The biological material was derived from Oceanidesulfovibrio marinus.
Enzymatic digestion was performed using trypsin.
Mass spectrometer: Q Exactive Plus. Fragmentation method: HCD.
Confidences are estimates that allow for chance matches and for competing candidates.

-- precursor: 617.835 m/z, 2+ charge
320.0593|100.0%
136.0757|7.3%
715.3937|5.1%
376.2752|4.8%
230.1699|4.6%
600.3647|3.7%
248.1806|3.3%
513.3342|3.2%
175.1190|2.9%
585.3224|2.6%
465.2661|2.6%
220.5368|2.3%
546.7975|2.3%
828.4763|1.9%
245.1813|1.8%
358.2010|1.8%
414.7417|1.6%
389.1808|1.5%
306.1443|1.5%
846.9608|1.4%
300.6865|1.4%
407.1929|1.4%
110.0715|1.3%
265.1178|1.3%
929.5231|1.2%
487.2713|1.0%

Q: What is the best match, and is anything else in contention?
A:
  AAYTLDSHK(tmt) (99%)

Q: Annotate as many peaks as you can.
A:
* 376.2752 = y1
* 513.3342 = y2
* 600.3647 = y3
* 715.3937 = y4
* 358.2010 = y4++
* 828.4763 = y5
* 414.7417 = y5++
* 929.5231 = y6
* 465.2661 = y6++
* 546.7975 = y7++
* 306.1443 = b3
* 407.1929 = b4
* 389.1808 = b4-H2O
* 110.0715 = Imm-H
* 136.0757 = Imm-Y
* 230.1699 = tag ion

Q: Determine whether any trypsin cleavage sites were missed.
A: There are none.

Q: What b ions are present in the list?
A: b3 and b4.

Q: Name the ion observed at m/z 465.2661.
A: m/z 465.2661, ion y6++, the last 6 residues (TLDSHK), charge 2+.

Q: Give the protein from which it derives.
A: Tetratricopeptide repeat protein (E8L03_12935, A0ABX6NHP7), residues 58 to 66; the same sequence is also encoded elsewhere (other genes: 1).